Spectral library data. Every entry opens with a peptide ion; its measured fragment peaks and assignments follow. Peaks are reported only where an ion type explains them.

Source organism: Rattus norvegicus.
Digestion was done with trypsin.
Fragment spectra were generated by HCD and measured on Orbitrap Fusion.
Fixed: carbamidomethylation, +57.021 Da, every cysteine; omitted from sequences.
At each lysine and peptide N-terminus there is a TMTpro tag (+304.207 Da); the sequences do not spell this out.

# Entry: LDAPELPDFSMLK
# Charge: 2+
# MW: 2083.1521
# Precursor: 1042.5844
mass	abundance	ion
120.081	3	Imm-F
199.108	3	PE-28 internal
213.087	9	PD internal
227.103	8	PE internal
305.215	23	tag ion
326.171	2	LPD internal
340.187	6	PEL internal
360.155	4	PDF internal
390.304	17	a1
418.299	28	b1
447.187	3	PDFS internal
451.320	42	y1
505.331	1	a2
533.326	100	b2
564.404	18	y2
576.369	5	a3
578.228	3	PDFSM internal
604.363	35	b3
691.313	3	PDFSML internal
695.445	9	y3
701.417	3	b4
782.477	9	y4
802.463	6	a5
812.448	1	b5-18
830.459	29	b5
915.549	5	a6
929.546	11	y5
943.543	16	b6
1044.572	2	y6
1123.612	1	y7-18
1141.625	18	y7
1155.623	3	b8
1254.708	3	y8
1480.804	5	y10
1551.841	2	y11
How sure: firm, 99%

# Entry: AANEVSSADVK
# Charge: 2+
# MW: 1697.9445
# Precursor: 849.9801
mass	abundance	ion
244.093	4	NE internal
305.214	51	tag ion
348.257	31	a1
361.135	4	SSAD internal
376.252	98	b1
419.294	4	a2
447.289	35	b2
451.320	79	y1
533.338	4	a3
550.389	100	y2
561.310	4	y8-17^2
561.332	31	b3
662.379	22	a4
665.415	24	y3
690.375	79	b4
736.452	15	y4
761.447	12	a5
789.443	41	b5
823.486	15	y5
858.465	8	b6-18
876.475	15	b6
910.517	28	y6
945.497	5	b7-18
963.507	13	b7
1009.584	16	y7
1016.528	3	b8-18
1034.544	6	b8
1120.614	4	y8-18
1131.557	4	b9-18
1132.546	5	b9-17
1138.629	6	y8
1149.571	45	b9
1235.653	4	y9-17
1248.636	13	b10
1252.675	4	y9
1323.705	8	y10
How sure: firm, 99%